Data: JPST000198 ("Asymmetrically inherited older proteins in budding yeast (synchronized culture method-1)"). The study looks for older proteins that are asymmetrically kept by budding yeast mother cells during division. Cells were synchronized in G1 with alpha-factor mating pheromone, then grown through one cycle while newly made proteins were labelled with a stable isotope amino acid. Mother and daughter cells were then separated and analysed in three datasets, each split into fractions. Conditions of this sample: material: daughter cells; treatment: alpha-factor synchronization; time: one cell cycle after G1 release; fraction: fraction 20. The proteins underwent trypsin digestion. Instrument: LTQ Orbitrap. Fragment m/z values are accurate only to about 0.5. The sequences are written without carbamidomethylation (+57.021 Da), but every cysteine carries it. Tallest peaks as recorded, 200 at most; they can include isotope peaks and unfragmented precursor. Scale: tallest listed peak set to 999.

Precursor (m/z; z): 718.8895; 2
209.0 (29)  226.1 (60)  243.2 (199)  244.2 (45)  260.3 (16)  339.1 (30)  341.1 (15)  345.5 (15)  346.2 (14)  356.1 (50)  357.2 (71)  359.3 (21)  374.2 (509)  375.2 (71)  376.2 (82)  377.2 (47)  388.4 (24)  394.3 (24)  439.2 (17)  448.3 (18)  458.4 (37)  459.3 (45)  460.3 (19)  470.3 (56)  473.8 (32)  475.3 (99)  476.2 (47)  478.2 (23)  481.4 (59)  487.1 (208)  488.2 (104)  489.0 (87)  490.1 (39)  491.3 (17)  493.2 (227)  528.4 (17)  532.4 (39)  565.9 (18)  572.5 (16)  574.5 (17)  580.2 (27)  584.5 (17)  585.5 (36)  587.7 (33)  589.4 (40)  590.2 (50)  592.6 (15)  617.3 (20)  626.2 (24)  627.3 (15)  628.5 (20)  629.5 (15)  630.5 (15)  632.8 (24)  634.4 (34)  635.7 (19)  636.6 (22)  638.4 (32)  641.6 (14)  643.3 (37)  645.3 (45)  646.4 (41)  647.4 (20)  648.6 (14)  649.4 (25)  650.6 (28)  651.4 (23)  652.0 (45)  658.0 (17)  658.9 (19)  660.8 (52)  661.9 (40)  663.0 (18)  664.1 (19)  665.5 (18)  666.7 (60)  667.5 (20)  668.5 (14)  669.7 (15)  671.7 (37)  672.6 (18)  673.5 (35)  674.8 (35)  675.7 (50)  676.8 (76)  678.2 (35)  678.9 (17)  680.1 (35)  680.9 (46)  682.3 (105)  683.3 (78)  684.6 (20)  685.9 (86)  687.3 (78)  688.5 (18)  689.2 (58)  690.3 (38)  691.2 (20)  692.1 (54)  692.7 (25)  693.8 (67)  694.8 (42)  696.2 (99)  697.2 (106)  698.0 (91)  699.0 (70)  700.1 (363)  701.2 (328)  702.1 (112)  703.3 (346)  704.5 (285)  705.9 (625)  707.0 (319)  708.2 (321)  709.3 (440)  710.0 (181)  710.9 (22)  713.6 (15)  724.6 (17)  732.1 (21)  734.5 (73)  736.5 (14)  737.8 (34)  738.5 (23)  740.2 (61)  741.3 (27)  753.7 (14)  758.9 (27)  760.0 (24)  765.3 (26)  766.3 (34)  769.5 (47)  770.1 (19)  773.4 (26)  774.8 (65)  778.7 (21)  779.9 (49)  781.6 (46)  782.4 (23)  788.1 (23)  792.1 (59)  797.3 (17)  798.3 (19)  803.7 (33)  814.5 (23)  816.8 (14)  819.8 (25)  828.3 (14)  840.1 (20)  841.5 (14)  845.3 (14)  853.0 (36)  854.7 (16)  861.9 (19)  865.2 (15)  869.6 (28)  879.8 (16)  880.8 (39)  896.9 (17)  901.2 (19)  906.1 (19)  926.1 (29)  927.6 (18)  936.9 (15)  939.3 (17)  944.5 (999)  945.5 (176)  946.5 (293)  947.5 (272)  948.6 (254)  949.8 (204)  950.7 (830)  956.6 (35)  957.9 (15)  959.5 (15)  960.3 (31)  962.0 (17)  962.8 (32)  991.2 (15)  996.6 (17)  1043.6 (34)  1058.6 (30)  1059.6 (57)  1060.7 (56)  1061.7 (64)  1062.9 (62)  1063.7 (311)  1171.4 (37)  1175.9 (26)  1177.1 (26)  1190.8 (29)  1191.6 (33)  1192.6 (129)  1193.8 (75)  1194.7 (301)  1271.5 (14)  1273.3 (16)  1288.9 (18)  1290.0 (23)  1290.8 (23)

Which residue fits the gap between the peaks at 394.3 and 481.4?
With a residue mass of 87.0, serine (S) matches the gap of 87.1.

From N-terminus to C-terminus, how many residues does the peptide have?
Its length is 12 residues.

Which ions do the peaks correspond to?
y3 +QLK[+6.0201] = 394.3 | y4 +S = 481.4 | y8 = 950.7 | y9 +L = 1063.7 | y10 +M = 1194.7 | b2 +NQ = 243.2 | b3 +M = 374.2 | b4 +L = 487.1 | b8 = 956.6 | b9 +S = 1043.6 | b2-NH3 = 226.1 | b3-H2O = 356.1 | b3-NH3 = 357.2 | b4-NH3 = 470.3 | a4 = 459.3 | b3 iso1 = 375.2

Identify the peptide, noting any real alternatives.
NQMLPICVSQLK[+6.0201]
Probability: 99%

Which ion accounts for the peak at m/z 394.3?
The identity of the m/z 394.3 peak is y3: the last 3 residues (QLK), charge 1+.